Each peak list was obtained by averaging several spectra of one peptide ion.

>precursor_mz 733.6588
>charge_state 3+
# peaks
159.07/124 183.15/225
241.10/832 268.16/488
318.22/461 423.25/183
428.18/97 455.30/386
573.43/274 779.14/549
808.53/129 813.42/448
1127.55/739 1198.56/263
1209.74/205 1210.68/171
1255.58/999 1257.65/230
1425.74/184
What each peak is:
241.10,b2-H2O
318.22,y4
455.30,y5
779.14,y17²⁺
813.42,y8
1127.55,y12
1198.56,y13
1255.58,y14
1425.74,y16
Candidate peptides:
1. EEEVGVMGIGAADGADDQHGGGK, probable, 90%
Modifications: none; Explained intensity: 70%

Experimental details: This sample is of Zea mays origin. These are HCD spectra. Fragment masses are of low resolution, good to about 0.5 m/z.